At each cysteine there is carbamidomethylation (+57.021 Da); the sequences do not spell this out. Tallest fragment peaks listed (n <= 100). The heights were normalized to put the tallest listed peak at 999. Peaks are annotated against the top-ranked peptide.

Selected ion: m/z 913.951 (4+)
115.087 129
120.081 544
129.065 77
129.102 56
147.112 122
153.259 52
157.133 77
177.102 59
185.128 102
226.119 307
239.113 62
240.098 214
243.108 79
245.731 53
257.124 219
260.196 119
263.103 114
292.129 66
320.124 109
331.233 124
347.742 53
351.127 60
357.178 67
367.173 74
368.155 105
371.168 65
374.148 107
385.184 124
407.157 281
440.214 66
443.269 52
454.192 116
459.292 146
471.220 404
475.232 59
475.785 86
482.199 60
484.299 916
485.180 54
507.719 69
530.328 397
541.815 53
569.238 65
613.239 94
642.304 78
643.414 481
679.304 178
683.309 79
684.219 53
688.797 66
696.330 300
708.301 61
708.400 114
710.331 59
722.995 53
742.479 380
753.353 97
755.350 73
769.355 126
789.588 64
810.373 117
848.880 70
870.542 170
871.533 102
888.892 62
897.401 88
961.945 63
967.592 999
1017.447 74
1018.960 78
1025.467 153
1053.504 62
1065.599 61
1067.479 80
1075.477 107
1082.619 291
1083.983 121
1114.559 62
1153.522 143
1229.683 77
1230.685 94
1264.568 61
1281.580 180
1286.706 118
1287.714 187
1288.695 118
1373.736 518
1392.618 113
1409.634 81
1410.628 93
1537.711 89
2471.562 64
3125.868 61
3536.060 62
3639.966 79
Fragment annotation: 967.592 y9 | 484.299 y9++ | 120.081 F immonium | 1373.736 y13 | 643.414 y6 | 471.220 b5 | 530.328 y5 | 742.479 y7 | 226.119 int. PQ | 696.330 b7 | 1082.619 y10 | 407.157 int. SGFD | 257.124 int. QQ | 1281.580 b13 | 679.304 b7-NH3 | 870.542 y8 | 1025.467 b11 | 459.292 y4 | 1153.522 b12 | 385.184 int. QQQ | 331.233 y3 | 147.112 y1 | 260.196 y2 | 1286.706 y12 | 810.373 b9 | 454.192 b5-NH3 | 263.103 int. FD | 1392.618 b14-NH3 | 320.124 int. GFD | 374.148 int. QNM | 185.128 b2 | 753.353 b8 | 1230.685 y11 isotope | 1410.628 b14 isotope | 1537.711 b15 | 897.401 b10 | 475.785 y9-NH3++ | 1409.634 b14 | 243.108 int. QN | 157.133 a2 | 1229.683 y11 | 129.065 int. AG | 357.178 b4 | 440.214 int. DPQV | 292.129 int. SGF | 371.168 int. QQN | 1065.599 y10-NH3 | 129.102 y1-H2O | 541.815 y10++
First choice: LAGN[Deamidated]NPQGGSQQQQQQQQNMLSGFDPQVLAQALK, probability 80% / LAGNN[Deamidated]PQGGSQQQQQQQQNMLSGFDPQVLAQALK, probability 15%
Localization is not certain.
Observed mass: 3651.775 Da

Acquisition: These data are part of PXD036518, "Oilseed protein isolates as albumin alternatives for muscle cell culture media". The digestion used trypsin. Instrument: Orbitrap Exploris 480 (fragmentation by HCD).